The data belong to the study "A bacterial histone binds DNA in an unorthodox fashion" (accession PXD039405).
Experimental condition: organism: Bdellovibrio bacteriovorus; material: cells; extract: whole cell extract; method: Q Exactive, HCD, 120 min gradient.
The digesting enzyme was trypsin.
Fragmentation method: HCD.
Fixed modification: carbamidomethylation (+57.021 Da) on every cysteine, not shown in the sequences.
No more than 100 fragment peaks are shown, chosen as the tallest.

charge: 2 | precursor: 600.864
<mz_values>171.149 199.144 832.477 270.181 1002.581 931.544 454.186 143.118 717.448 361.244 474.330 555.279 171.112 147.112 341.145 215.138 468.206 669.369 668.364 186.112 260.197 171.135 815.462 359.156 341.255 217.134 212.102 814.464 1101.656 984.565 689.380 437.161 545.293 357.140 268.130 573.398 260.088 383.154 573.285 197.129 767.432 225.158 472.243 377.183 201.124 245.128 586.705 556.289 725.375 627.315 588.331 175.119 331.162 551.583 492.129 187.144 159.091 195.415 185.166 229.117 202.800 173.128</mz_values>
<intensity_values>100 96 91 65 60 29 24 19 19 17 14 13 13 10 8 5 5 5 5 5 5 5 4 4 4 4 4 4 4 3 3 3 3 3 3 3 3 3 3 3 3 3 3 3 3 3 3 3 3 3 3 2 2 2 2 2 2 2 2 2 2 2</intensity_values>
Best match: VVAVN(deam)GSVLTIK, probability 99%
Formula: C54H97N13O17
Intensity explained: 78%
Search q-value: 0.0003
Organism: Bdellovibrio bacteriovorus
Measured neutral mass: 1199.713 Da
Assigned peaks: 143.118: int. VA-CO, 147.112: y1, 171.112: int. VA, 171.149: a2, 187.144: int. LT-CO, 197.129: int. LT-H2O, 199.144: b2, 215.138: int. LT, 260.088: int. N(deam)GS, 260.197: y2, 270.181: b3, 359.156: int. VN(deam)GS, 361.244: y3, 474.330: y4, 573.398: y5, 717.448: y7, 814.464: y8-H2O, 832.477: y8, 931.544: y9, 984.565: y10-H2O, 1002.581: y10, 1101.656: y11